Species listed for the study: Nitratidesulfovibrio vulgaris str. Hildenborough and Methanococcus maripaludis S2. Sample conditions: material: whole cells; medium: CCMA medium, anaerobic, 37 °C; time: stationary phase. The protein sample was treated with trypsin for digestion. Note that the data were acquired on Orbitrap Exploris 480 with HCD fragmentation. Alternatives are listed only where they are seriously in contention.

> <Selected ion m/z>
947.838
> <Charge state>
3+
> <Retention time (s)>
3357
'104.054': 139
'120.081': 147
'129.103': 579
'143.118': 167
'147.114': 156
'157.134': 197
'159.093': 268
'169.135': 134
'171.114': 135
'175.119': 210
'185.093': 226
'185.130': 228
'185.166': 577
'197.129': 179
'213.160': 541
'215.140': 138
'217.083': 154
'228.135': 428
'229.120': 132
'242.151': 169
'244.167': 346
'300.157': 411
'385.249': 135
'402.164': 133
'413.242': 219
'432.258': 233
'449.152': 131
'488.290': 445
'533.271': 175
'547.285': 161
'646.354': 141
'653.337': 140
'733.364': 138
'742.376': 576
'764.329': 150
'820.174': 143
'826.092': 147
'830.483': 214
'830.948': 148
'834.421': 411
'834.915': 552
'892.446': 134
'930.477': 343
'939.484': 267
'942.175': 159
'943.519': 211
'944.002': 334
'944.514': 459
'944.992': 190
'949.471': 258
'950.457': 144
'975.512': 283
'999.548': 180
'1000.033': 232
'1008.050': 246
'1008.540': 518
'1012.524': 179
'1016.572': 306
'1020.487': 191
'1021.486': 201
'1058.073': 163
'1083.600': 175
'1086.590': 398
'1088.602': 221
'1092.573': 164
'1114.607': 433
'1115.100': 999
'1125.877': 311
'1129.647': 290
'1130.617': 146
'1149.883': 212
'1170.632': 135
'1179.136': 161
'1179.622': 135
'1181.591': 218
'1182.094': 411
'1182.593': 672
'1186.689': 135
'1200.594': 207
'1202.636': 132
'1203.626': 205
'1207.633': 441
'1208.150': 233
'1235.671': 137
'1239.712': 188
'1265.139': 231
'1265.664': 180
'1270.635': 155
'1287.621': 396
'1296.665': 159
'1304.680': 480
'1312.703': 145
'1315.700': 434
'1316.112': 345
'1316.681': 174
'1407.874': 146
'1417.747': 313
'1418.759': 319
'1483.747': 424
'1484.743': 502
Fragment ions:
175.119	y_1 +R
432.258	y_3 +KE
547.285	y_4 +D
646.354	y_5 +V
975.512	y_8 +SEL
1088.602	y_9 +L
1203.626	y_10 +D
1304.680	y_11 +T
1417.747	y_12 +I
944.002	y_17²⁺
1008.050	y_18²⁺ +Q
1114.607	y_21²⁺ +GGV
213.160	b_2 +VL
1012.524	b_11
1182.593	b_13 +AV
1287.621	y_11-NH3
653.337	b_7-H2O
185.166	a_2
942.175	parent-NH3³⁺
228.135	internal GAV
300.157	internal AVE
402.164	internal TDGQ
413.242	internal AVEI
1115.100	y_21²⁺ 13C
1418.759	y_12 13C
ID: VLTDGQGGVQGAVEIITDLSELVDKER, 0.99
Modified residues: none
Calculated monoisotopic mass: 2840.4767 Da
Cleavages seen: 15 of 26
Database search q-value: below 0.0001
Species: Nitratidesulfovibrio vulgaris
Measured neutral mass: 2840.492 Da
Order not shown by the fragments: V1-L2, T3-Q6, G7-V9, A12-V13, E14-I15, S20-L22, K25-E26